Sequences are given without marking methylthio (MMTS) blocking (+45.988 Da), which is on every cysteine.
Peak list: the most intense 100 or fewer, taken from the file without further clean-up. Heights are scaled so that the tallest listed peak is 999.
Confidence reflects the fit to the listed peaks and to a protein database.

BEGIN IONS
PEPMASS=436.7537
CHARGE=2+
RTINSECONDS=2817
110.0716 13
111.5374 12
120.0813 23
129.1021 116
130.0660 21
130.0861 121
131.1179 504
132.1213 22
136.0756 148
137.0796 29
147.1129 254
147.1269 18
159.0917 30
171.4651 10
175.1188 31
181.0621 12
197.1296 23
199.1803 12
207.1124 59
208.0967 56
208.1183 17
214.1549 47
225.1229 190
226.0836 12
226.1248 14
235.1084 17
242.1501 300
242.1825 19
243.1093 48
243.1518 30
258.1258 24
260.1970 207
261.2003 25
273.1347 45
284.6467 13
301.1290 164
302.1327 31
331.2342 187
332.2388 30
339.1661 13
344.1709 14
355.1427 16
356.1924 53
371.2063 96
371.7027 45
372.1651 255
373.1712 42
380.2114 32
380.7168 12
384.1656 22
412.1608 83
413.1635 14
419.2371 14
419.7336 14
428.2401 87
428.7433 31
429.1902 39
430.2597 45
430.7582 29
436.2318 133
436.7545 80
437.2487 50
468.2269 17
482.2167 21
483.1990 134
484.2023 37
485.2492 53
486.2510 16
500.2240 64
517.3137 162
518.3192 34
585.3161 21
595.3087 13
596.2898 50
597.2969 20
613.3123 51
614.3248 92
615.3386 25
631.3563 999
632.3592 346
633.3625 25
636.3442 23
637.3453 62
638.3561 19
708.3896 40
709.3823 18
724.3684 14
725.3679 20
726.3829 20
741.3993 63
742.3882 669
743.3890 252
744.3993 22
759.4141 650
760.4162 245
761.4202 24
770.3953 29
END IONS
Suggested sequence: LQNWALK
Assignment confidence: 0.99
Formula: C41H65N11O10; Calculated monoisotopic mass: 871.4916 Da; Error: +1.4 ppm; Intensity explained: 75%; Bonds covered: 6 of 6; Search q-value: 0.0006; Source protein: Guanidinoacetate N-methyltransferase (Gamt, P10868); Position in protein: 99-105; Neutral mass: 871.493 Da; Order taken from the database: none
Peak annotations:
- 631.3563: y5
- 742.3882: y6-NH3
- 759.4141: y6
- 632.3592: y5 isotope
- 242.1501: b2
- 372.1651: int. NWA
- 147.1129: y1
- 743.3890: y6-NH3 isotope
- 760.4162: y6 isotope
- 260.1970: y2
- 225.1229: b2-NH3
- 331.2342: y3
- 301.1290: int. NW
- 517.3137: y4
- 130.0861: y1-NH3
- 129.1021: y1-H2O
- 371.2063: int. WAL
- 614.3248: y5-NH3
- 428.2401: precursor-NH3++
- 436.7545: precursor++
- 500.2240: int. QNWA
- 356.1924: b3
- 485.2492: int. NWAL
- 613.3123: b5
- 243.1093: int. QN
- 214.1549: a2
- 273.1347: int. NW-CO
- 373.1712: int. NWA isotope
- 708.3896: b6-H2O
- 429.1902: int. QNW
- 518.3192: y4 isotope
- 380.2114: y6++
- 302.1327: int. NW isotope
- 428.7433: precursor-NH3++ isotope
- 243.1518: b2 isotope
- 159.0917: imm. W
- 332.2388: y3 isotope
- 261.2003: y2 isotope
- 633.3625: y5 2nd isotope
- 258.1258: int. WA
- 761.4202: y6 2nd isotope
- 585.3161: a5
- 486.2510: int. NWAL isotope
- 226.1248: b2-NH3 isotope
- 339.1661: b3-NH3
- 380.7168: y6++ isotope

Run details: In terms of species, the sample is from Rattus norvegicus. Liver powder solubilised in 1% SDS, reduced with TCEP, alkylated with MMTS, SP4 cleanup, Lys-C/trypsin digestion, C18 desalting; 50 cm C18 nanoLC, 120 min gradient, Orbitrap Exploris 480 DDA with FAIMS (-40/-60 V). Recorded for this sample: strain: BXH6 recombinant inbred; material: liver; genotype: wild type. Protein cleavage by trypsin. The instrument in this experiment was Orbitrap Exploris 480; ions were fragmented by HCD.